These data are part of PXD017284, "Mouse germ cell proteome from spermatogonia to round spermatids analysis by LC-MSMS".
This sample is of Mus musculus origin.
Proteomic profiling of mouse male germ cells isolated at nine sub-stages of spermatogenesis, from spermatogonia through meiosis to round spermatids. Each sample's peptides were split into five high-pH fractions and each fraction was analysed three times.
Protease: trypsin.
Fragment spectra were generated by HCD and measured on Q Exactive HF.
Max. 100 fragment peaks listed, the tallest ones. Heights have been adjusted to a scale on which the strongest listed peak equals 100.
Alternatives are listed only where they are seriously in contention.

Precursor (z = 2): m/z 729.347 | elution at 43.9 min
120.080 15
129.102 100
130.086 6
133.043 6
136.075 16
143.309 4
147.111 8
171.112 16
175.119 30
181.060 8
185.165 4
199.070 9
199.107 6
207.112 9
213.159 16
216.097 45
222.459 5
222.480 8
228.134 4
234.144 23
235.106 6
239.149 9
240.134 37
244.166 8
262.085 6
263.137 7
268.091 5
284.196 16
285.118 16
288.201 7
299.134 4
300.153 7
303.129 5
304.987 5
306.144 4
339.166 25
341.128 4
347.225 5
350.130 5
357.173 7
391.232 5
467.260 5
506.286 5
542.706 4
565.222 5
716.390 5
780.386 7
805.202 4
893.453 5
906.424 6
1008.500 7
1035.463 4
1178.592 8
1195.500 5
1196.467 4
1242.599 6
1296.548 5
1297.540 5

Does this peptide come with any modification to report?
Affirmative: oxidation on M7.

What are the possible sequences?
SQSFDIM[+15.9949]QSAISK, 99%

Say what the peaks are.
147.11 y1 | 234.14 y2 | 347.23 y3 | 780.39 y7 | 1008.50 y9 | 1242.60 y11 | 216.10 b2 | 303.13 b3 | 565.22 b5 | 129.10 y1-H2O | 130.09 y1-NH3 | 716.39 y7-CH4SO | 1178.59 y11-CH4SO | 199.07 b2-NH3 | 285.12 b3-H2O | 350.13 SFD internal | 120.08 imm(F)

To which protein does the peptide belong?
Testis-expressed protein 10 (Tex10, Q3URQ0), residues 746 to 758.

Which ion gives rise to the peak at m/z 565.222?
The peak at m/z 565.222 is the ion b5, which here means the first 5 residues (SQSFD), charge 1+.